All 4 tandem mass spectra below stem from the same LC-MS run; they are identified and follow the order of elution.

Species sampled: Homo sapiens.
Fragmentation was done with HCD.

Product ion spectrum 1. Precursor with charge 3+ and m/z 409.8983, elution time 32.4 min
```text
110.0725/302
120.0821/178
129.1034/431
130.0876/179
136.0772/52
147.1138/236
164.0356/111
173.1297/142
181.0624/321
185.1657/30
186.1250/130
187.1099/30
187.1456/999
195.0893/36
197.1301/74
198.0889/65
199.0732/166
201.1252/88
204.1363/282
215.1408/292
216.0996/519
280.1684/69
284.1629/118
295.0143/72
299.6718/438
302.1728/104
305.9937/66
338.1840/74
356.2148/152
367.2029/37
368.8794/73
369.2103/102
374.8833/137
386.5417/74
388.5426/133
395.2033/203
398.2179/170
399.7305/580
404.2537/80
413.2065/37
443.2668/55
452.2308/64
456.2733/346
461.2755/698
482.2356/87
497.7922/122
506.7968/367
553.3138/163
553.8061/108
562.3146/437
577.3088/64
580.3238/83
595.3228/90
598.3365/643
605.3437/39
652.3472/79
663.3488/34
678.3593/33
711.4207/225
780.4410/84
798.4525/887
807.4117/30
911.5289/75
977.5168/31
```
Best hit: SQTLSLHGSLGK [99%]
Mods: none
Cleavages seen: 9 of 11
From protein: Leucine-rich repeat-containing protein 36 (LRRC36, Q1X8D7)
Taxon: Homo sapiens
Assigned peaks:
y1: 147.1138
y2: 204.1363
y4: 404.2537
y5: 461.2755
y6: 598.3365
y6²⁺: 299.6718
y7: 711.4207
y7²⁺: 356.2148
y8: 798.4525
y8²⁺: 399.7305
y9²⁺: 456.2733
y10²⁺: 506.7968
b2: 216.0996
y1-H2O: 129.1034
y1-NH3: 130.0876
y2-H2O: 186.1250
y2-NH3: 187.1099
y5-H2O: 443.2668
y6-H2O: 580.3238
y8-H2O: 780.4410
y10-H2O²⁺: 497.7922
y11-NH3²⁺: 562.3146
b2-H2O: 198.0889
b2-NH3: 199.0732
b4-NH3: 413.2065
b8-NH3: 807.4117
int LS-CO: 173.1297
int TL-CO: 187.1456
int HG: 195.0893
int TL-H2O: 197.1301
int LS: 201.1252
int TL: 215.1408
int TLS-H2O: 284.1629
int TLS: 302.1728
int SLH: 338.1840
imm(H): 110.0725

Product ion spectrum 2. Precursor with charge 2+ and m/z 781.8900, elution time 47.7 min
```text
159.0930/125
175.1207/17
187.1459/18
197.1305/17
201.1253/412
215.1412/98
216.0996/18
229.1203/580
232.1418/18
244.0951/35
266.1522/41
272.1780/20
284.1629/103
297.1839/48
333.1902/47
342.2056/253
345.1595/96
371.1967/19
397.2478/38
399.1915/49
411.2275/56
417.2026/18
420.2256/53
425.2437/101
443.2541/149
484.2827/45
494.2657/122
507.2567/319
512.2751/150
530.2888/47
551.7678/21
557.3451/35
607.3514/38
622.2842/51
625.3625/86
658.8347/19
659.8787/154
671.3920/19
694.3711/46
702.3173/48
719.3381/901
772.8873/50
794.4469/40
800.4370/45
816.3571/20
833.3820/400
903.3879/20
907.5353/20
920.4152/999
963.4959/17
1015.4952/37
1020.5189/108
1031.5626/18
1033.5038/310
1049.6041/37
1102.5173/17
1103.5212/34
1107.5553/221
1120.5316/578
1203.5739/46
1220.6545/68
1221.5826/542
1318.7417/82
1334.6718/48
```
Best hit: DLLTSLSNPDSSTGR [99%]
Mods: none
Cleavages seen: 13 of 14
From protein: Leucine-rich repeat-containing protein 36 (LRRC36, Q1X8D7)
Taxon: Homo sapiens
Assigned peaks:
y1: 175.1207
y2: 232.1418
y3: 333.1902
y4: 420.2256
y5: 507.2567
y6: 622.2842
y7: 719.3381
y8: 833.3820
y9: 920.4152
y10: 1033.5038
y11: 1120.5316
y12: 1221.5826
y13: 1334.6718
b2: 229.1203
b3: 342.2056
b4: 443.2541
b5: 530.2888
y7-NH3: 702.3173
y8-NH3: 816.3571
y9-NH3: 903.3879
y10-H2O: 1015.4952
y11-H2O: 1102.5173
y11-H2O²⁺: 551.7678
y12-H2O: 1203.5739
y13-H2O²⁺: 658.8347
b4-H2O: 425.2437
b5-H2O: 512.2751
b6-H2O: 625.3625
a2: 201.1253
precursor-H2O²⁺: 772.8873
int LT-CO: 187.1459
int LT-H2O: 197.1305
int LT: 215.1412

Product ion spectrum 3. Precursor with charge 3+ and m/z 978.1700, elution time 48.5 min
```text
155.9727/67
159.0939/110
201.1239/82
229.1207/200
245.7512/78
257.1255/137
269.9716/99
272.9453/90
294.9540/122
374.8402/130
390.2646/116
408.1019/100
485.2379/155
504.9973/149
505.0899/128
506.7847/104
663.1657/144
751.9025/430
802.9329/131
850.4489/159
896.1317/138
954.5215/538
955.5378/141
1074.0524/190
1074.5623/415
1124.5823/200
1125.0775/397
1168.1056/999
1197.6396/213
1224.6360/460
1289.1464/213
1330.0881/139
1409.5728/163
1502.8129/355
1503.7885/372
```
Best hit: VEQQLSTSLDDLTPAHGSVPNNAVLGNR [90%]
Mods: none
Cleavages seen: 8 of 27
From protein: Leucine-rich repeat-containing protein 36 (LRRC36, Q1X8D7)
Taxon: Homo sapiens
Assigned peaks:
y9: 954.5215
y12: 1197.6396
y15: 1502.8129
y15²⁺: 751.9025
y21²⁺: 1074.0524
y22²⁺: 1124.5823
y23²⁺: 1168.1056
y24²⁺: 1224.6360
b2: 229.1207
b4: 485.2379
y17-NH3²⁺: 850.4489
a2: 201.1239
int QQ: 257.1255
y21²⁺+i: 1074.5623
y22²⁺+i: 1125.0775

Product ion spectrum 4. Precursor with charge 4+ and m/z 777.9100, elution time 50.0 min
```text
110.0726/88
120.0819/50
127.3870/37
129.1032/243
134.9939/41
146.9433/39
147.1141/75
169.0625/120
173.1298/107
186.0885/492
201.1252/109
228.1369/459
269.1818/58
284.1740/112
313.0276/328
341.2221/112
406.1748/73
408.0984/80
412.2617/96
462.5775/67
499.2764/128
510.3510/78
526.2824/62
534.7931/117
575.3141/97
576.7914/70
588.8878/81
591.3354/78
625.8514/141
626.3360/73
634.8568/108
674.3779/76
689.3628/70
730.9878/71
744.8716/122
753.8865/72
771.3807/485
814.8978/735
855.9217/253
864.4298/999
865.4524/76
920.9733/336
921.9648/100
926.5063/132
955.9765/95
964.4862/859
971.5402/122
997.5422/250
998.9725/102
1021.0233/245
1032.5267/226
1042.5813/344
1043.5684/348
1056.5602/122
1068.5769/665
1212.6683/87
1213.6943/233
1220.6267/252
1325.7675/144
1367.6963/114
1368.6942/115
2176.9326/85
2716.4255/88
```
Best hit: KIQQLEEGAAISIVSGQQSHTYDDLLHK [90%]
Mods: none
Cleavages seen: 11 of 27
From protein: Leucine-rich repeat-containing protein 36 (LRRC36, Q1X8D7)
Taxon: Homo sapiens
Assigned peaks:
y1: 147.1141
y2: 284.1740
y4: 510.3510
y13²⁺: 771.3807
y14²⁺: 814.8978
y15²⁺: 864.4298
y16²⁺: 920.9733
y17²⁺: 964.4862
y18²⁺: 1021.0233
y19²⁺: 1056.5602
b8: 926.5063
b9: 997.5422
b9²⁺: 499.2764
b10: 1068.5769
b10²⁺: 534.7931
b11²⁺: 591.3354
b12²⁺: 634.8568
y1-H2O: 129.1032
y15-NH3²⁺: 855.9217
y17-NH3²⁺: 955.9765
b10-NH3²⁺: 526.2824
b12-H2O²⁺: 625.8514
b12-NH3²⁺: 626.3360
int IS-CO: 173.1298
int GQ: 186.0885
int IS: 201.1252
imm(H): 110.0726